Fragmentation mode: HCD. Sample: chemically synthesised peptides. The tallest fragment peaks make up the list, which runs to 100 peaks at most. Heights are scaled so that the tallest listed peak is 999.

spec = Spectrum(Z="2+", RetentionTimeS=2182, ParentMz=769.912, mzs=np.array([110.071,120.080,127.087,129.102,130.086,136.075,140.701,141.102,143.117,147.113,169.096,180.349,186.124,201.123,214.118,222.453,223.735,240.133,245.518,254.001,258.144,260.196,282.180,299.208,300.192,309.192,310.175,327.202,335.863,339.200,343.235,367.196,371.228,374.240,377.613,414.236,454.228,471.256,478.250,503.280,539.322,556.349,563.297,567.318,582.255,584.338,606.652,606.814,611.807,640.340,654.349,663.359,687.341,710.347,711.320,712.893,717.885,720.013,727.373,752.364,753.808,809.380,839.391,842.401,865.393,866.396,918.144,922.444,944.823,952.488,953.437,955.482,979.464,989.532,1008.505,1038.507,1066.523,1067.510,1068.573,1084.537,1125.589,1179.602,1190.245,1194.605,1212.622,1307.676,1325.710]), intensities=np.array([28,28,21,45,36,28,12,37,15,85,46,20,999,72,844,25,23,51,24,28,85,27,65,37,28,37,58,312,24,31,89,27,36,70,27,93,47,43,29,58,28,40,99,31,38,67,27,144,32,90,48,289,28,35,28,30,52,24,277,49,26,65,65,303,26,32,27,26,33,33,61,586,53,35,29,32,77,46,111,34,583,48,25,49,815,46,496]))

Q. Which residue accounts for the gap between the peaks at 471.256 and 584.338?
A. The gap equals 113.082 and corresponds to leucine or isoleucine (L/I), which has a residue mass of 113.084.

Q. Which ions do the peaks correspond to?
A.
147.11 → y1
260.20 → y2
374.24 → y3
503.28 → y4
640.34 → y5
727.37 → y6
842.40 → y7
955.48 → y8
478.25 → y8²⁺
1068.57 → y9
1125.59 → y10
563.30 → y10²⁺
1212.62 → y11
606.81 → y11²⁺
1325.71 → y12
663.36 → y12²⁺
712.89 → y13²⁺
214.12 → b2
327.20 → b3
414.24 → b4
471.26 → b5
584.34 → b6
129.10 → y1-H2O
130.09 → y1-NH3
710.35 → y6-NH3
1194.61 → y11-H2O
654.35 → y12-H2O²⁺
309.19 → b3-H2O
310.18 → b3-NH3
454.23 → b5-NH3
567.32 → b6-NH3
186.12 → a2
299.21 → a3
556.35 → a6
201.12 → int LS
240.13 → int LSG-H2O
258.14 → int LSG
282.18 → int VLS-H2O
300.19 → int VLS
371.23 → int LSGI
110.07 → Imm-H

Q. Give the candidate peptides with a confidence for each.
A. {"NVLSGIIDSHENLK": "99%"}